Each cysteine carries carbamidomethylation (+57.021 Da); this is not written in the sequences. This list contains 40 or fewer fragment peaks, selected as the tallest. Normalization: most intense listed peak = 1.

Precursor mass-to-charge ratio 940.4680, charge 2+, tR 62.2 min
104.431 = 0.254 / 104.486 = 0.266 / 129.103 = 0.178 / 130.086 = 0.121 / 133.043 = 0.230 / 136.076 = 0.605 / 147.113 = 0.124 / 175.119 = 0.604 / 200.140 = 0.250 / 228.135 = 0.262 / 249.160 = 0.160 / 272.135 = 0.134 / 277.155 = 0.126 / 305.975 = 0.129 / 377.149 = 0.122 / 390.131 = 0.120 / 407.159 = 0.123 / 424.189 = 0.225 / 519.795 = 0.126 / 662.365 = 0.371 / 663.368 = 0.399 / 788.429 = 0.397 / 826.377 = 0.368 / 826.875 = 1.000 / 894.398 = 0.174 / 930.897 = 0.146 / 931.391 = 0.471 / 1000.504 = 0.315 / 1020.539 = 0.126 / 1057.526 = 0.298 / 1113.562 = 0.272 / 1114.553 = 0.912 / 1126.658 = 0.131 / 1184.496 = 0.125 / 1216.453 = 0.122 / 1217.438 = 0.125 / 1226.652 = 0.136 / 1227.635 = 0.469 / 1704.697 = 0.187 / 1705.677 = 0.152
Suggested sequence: YIM(+15.99)TQLGGPN(+0.98)GELAAATR (prob. 90%)
Theoretical neutral mass: 1878.9146 Da | Error: +3.7 ppm | Share of listed intensity explained: 41% | Bonds covered: 8 of 17 | Protein's organism: Clostridioides difficile
What each peak is:
m/z 175.119: y1
m/z 788.429: y8
m/z 1000.504: y10
m/z 1057.526: y11
m/z 1114.553: y12
m/z 1227.635: y13
m/z 277.155: b2
m/z 424.189: b3
m/z 249.160: a2
m/z 228.135: int. LGG
m/z 377.149: int. M(+15.99)TQ
m/z 136.076: immonium Y

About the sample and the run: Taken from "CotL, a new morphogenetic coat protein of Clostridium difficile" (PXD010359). The biological source of the sample is Clostridioides difficile 630. Sample details: strain: 630; material: spores; extract: total spore proteins, urea 8 M. The protease here was trypsin. The mass spectrometer used was Q Exactive HF, with HCD as the fragmentation method.